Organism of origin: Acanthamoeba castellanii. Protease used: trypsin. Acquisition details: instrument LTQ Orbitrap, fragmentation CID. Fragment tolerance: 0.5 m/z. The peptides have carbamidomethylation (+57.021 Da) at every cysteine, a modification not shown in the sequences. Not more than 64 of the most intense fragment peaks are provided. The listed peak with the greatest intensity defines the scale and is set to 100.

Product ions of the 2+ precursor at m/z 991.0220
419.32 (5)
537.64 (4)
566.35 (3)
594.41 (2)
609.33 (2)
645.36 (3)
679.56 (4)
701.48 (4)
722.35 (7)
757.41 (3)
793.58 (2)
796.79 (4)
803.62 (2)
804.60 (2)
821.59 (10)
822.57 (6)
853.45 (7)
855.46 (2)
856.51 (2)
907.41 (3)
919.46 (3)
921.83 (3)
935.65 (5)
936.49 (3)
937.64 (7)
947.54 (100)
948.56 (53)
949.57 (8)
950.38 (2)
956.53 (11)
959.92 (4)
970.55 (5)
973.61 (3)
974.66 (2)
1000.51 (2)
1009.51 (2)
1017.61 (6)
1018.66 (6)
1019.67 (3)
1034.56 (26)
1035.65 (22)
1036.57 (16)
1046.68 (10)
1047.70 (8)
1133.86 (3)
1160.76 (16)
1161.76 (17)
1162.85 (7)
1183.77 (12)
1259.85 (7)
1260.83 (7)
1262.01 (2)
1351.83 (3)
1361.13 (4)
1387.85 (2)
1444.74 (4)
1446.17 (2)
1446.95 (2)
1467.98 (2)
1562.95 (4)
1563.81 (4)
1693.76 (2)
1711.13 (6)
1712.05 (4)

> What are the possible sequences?
1. IYIM(+15.99)GGAVNVPGNLFFPR 99%

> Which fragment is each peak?
419.32  y3
679.56  y5
947.54  y8
1046.68  y9
1160.76  y10
1259.85  y11
1444.74  y14
594.41  b5
722.35  b7
821.59  b8
935.65  b9
1034.56  b10
1562.95  b15
803.62  b8-H2O
1017.61  b10-NH3
822.57  b8 isotope
936.49  b9 isotope
948.56  y8 isotope
1047.70  y9 isotope
1260.83  y11 isotope
1563.81  b15 isotope

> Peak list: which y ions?
y3, y5, y8, y9, y10, y11 and y14.

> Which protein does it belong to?
Inosineuridine preferring nucleoside hydrolase family protein (ACA1_391430, L8GQ41), residues 219 to 236.